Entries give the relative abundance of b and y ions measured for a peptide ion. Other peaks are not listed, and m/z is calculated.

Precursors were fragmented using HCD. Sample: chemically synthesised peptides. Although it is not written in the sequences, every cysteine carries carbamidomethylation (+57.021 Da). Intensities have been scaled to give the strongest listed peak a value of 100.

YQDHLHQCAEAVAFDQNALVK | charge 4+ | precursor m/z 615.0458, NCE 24
147.113 = 10 y1
246.181 = 6 y2
292.129 = 1 b2
336.706 = 2 y6^2
359.265 = 4 y3
394.219 = 4 y7^2
407.156 = 1 b3
428.181 = 1 b10^3
430.302 = 4 y4
451.860 = 2 b11^3
467.753 = 18 y8^2
484.882 = 1 b12^3
503.272 = 4 y9^2
508.561 = 1 b13^3
541.727 = 1 b8^2
544.345 = 11 y5
577.246 = 4 b9^2
595.927 = 1 b15^3
641.767 = 22 b10^2
657.299 = 1 b5
672.404 = 16 y6
676.627 = 3 b17^3
677.286 = 100 b11^2
700.306 = 6 b18^3
726.820 = 55 b12^2
762.338 = 51 b13^2
765.371 = 1 y20^3
787.431 = 33 y7
794.358 = 2 b6
835.873 = 3 b14^2
893.386 = 3 b15^2
922.417 = 1 b7
934.499 = 15 y8
957.415 = 2 b16^2
1005.536 = 6 y9
1049.955 = 2 b18^2
1106.497 = 1 b19^2
1353.564 = 1 b11

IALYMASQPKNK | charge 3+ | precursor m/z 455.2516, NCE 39
131.081 = 1 y2^2
147.113 = 7 y1
185.128 = 49 b2
243.655 = 1 y4^2
261.156 = 40 y2
298.213 = 4 b3
351.201 = 2 y6^2
386.719 = 4 y7^2
389.251 = 9 y3
452.239 = 4 y8^2
461.276 = 1 b4
486.303 = 100 y4
533.771 = 1 y9^2
614.362 = 2 y5
701.394 = 15 y6
772.431 = 28 y7
903.472 = 18 y8
1066.535 = 5 y9

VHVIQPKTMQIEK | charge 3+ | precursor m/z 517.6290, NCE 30
147.113 = 37 y1
237.135 = 92 b2
259.153 = 1 y4^2
276.155 = 10 y2
336.203 = 33 b3
389.239 = 5 y3
449.287 = 10 b4
487.771 = 18 y8^2
517.298 = 38 y4
517.794 = 100 b9^2
551.800 = 2 y9^2
577.346 = 19 b5
581.824 = 5 b10^2
608.342 = 16 y10^2
648.339 = 7 y5
657.876 = 55 y11^2
726.406 = 12 y12^2
749.386 = 29 y6
877.481 = 5 y7
974.534 = 40 y8
1102.593 = 4 y9

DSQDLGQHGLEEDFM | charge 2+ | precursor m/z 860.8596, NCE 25
150.058 = 33 y1
203.066 = 10 b2
297.127 = 93 y2
331.125 = 13 b3
412.154 = 9 y3
446.152 = 57 b4
541.196 = 14 y4
559.236 = 28 b5
590.765 = 22 b11^2
616.257 = 5 b6
655.286 = 19 b12^2
670.239 = 8 y5
712.800 = 100 b13^2
744.316 = 3 b7
759.830 = 8 y13^2
786.334 = 36 b14^2
881.375 = 12 b8
938.396 = 10 b9
977.403 = 11 y8
1051.480 = 54 b10
1105.462 = 4 y9
1162.483 = 62 y10
1180.523 = 53 b11
1275.567 = 14 y11
1309.566 = 48 b12
1390.594 = 16 y12
1424.592 = 76 b13
1571.661 = 12 b14